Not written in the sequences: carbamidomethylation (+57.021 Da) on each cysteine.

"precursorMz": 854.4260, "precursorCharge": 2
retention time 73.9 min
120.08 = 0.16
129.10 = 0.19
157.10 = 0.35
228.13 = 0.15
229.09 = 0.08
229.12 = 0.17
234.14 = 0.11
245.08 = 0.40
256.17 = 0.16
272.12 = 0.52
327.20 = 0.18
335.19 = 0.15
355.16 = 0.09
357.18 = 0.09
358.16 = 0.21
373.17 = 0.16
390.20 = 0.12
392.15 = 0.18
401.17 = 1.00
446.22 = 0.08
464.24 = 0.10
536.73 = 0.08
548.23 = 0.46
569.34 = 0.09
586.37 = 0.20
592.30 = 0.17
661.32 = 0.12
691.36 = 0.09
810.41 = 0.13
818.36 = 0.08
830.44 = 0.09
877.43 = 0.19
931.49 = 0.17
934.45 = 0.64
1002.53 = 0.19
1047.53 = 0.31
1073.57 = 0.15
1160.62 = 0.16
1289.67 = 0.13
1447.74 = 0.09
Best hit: [+43.0058]-LDEFLLGGEVQETSK
Certainty: confident
Next best: nothing close
Modified residues: carbamylation on the N-terminus
Elemental formula: C74H118N18O28
Calculated monoisotopic mass: 1706.8363 Da
Bonds covered: 12 of 14
Organism: Homo sapiens
Stretches of unproven order: G8-E9, S14-K15
Fragment assignments:
- imm F, 120.08
- a1, 129.10
- b1, 157.10
- int VQ, 228.13
- int EV, 229.12
- y2, 234.14
- int DE, 245.08
- b2, 272.12
- y3, 335.19
- int EVQ, 357.18
- a3, 373.17
- int EFL, 390.20
- int DEF, 392.15
- b3, 401.17
- y4-H2O, 446.22
- y4, 464.24
- b4, 548.23
- y5, 592.30
- b5, 661.32
- y6, 691.36
- y8, 877.43
- y9, 934.45
- y10, 1047.53
- y11, 1160.62
- y12-H2O, 1289.67

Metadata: Organism(s): Homo sapiens. Experimental condition: clinical group: histologically normal; time: adult; material: monocytes; extract: basic reversed-phase peptide fractionation; method: basic reversed-phase fractionation, LTQ Orbitrap Elite; fraction: 12. Ion dissociation was performed by HCD.